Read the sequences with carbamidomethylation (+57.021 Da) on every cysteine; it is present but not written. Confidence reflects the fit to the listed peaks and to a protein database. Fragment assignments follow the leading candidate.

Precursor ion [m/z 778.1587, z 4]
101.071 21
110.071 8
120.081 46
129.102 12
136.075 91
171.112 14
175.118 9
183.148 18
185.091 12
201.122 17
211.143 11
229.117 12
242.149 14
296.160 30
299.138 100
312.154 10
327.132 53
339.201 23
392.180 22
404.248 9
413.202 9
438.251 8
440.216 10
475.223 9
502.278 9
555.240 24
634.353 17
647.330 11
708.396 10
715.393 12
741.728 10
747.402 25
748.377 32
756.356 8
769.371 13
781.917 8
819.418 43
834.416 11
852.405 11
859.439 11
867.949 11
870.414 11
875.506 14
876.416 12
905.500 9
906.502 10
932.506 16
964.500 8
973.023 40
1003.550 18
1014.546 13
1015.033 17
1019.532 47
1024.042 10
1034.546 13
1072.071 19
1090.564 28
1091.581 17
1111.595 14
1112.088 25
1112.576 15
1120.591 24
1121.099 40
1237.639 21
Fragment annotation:
- y3 +KEK, 404.248
- y5 +NE, 647.330
- y6 +T, 748.377
- y7 +A, 819.418
- y8 +L, 932.506
- y9 +S, 1019.532
- y10 +A, 1090.564
- y11 +F, 1237.639
- y15^2+, 867.949
- y17^2+ +PL, 973.023
- y19^2+ +PT, 1072.071
- y20^2+ +P, 1120.591
- b2 +YY, 327.132
- b3 +L, 440.216
- b4 +D, 555.240
- b6 +IT, 769.371
- b7 +T, 870.414
- y1-H2O, 129.102
- y15-NH3^2+, 859.439
- y17-NH3^2+, 964.500
- y18-H2O^2+, 1014.546
- y18-NH3^2+, 1015.033
- y20-H2O^2+, 1111.595
- y20-NH3^2+, 1112.088
- b7-H2O, 852.405
- a2, 299.138
- internal-PL-CO, 183.148
- internal-SL, 201.122
- internal-PL, 211.143
- internal-LD, 229.117
- internal-LQ, 242.149
- internal-TPP, 296.160
- internal-PLQ, 339.201
- internal-YLD, 392.180
- internal-QQFA, 475.223
- internal-PPTPLQ, 634.353
- internal-PLQLQQ, 708.396
- immonium Q, 101.071
- immonium F, 120.081
- immonium Y, 136.075
- y10 isotope, 1091.581
- y20-NH3^2+ isotope, 1112.576
- y20^2+ isotope, 1121.099
Top candidate: YYLDITTPPTPLQLQQFASLATNEKEK - 99%
Modifications: none
Calculated mass: 3108.6019 Da
Precursor error: +1.2 ppm
Intensity explained: 81%
Backbone bonds with an ion: 16 of 26
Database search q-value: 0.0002
Measured neutral mass: 3108.606 Da
Order taken from the database: I5-T6, P9-T10, P11-L12, Q13-Q16, N23-E24, K25-K27

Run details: Organisms in this study: Mus musculus and Rattus norvegicus. The sample: material: brain plasma membrane-enriched fraction; genotype: TRPC1 knockout; treatment: affinity purification with anti-TRPC1 antibodies (1A+1B); extract: solubilised in ComplexioLyte CL-91. The digestion used trypsin.